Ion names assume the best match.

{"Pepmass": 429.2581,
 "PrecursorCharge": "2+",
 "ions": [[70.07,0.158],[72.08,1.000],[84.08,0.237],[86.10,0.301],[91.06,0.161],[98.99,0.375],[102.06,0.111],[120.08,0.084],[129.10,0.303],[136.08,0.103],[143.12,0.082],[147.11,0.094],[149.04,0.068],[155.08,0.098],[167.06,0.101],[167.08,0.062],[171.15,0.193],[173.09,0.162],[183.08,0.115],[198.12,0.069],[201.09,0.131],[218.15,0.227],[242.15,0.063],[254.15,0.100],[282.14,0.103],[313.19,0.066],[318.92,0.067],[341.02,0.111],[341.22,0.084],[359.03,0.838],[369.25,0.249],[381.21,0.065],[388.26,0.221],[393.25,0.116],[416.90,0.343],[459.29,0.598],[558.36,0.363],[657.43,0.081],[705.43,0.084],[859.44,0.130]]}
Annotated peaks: V immonium = 72.08, y5 = 459.29, y6 = 558.36, y1-H2O = 129.10, L/I immonium = 86.10, K-NH3 immonium = 84.08, y2 = 218.15, y4 = 388.26, a2 = 173.09, b2 = 201.09, b2-H2O = 183.08, a1 = 102.06, b3-H2O = 282.14, y1 = 147.11, int(AVVA) = 341.22, y7 = 657.43, int(AGIA) = 313.19, b4-H2O = 381.21, int(AGI) = 242.15
Likeliest peptide: EAVVAGIAK (confidence 99%)
Monoisotopic mass: 856.5018 Da
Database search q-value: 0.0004
Protein's organism: Homo sapiens
Measured neutral mass: 856.502 Da

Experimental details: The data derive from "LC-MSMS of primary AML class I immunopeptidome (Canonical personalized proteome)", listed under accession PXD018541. Species sampled: Homo sapiens. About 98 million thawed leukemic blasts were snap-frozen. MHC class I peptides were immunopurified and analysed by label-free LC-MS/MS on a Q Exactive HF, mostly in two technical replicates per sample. Protease treatment was omitted before the peptides were measured. MS used: Q Exactive HF.